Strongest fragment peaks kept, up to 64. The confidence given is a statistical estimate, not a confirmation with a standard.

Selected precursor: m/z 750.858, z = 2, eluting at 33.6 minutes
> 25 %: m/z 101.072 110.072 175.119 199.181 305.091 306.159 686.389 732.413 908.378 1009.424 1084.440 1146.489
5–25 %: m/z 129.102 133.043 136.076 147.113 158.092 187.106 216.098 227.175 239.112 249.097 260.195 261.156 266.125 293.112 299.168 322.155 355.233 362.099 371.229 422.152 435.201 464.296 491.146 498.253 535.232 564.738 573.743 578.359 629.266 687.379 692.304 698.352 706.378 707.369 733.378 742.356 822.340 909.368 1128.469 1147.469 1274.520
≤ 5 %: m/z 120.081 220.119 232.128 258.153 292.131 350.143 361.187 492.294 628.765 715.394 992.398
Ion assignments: 175.12 y1 +R, 306.16 y2 +M, 435.20 y3 +E, 692.30 y5 +QE, 908.38 y7 +SE, 1009.42 y8 +T, 1146.49 y9 +H, 573.74 y9++, 227.18 b2 +LL, 355.23 b3 +Q, 492.29 b4 +H, 158.09 y1-NH3, 992.40 y8-NH3, 1128.47 y9-H2O, 564.74 y9-H2O++, 628.77 y10-H2O++, 629.27 y10-NH3++, 199.18 a2, 464.30 a4, 742.36 parent-NH3++, 239.11 int(HT), 266.13 int(QH), 101.07 imm Q, 110.07 imm H
Suggested sequence: LLQHTSEQEEMR
Probability: 99%
Lower-ranked matches: none close
Modified residues: none
Explained intensity: 47%
Protein match: Protein transport protein Sec16A (SEC16A, O15027)
Observed mass: 1499.701 Da

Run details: The specimen is from Homo sapiens. Experimental condition: material: colorectal tissue, microdissected cells (FFPE); clinical group: adenoma. Fragment ions were generated by HCD.